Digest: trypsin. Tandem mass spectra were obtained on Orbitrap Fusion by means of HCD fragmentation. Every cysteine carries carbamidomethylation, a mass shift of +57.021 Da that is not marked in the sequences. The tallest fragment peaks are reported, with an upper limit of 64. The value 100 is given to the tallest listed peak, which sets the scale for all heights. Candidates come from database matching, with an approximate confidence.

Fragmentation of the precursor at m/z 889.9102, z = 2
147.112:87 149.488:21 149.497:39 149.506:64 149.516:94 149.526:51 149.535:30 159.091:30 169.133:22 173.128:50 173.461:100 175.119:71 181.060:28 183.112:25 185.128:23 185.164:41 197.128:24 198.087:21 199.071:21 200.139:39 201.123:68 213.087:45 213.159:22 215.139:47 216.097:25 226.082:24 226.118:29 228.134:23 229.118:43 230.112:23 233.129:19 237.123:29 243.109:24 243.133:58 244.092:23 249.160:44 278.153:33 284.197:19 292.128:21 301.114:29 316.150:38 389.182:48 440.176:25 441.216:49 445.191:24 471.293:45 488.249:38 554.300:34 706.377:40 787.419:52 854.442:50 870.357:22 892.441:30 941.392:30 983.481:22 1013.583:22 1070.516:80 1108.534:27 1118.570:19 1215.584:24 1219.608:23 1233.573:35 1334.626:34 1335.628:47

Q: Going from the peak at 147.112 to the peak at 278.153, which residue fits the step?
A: Gap: 131.041 | Match: methionine (M) | Residue mass: 131.040

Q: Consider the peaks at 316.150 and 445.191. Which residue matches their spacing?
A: A gap of 129.041 fits glutamate (E), residue mass 129.043.

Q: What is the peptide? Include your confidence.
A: SDLETYSEGSGVIYMK - 95%

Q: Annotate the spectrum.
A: y1 147.11, y2 278.15, b3 316.15, y3 441.22, b4 445.19, y4 554.30, y8 854.44, y9 983.48, y10 1070.52, y11 1233.57, y12 1334.63, y12 isotope 1335.63

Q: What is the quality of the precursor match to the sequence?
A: The calculated value is m/z 889.9113, and the resulting error is -1.2 ppm.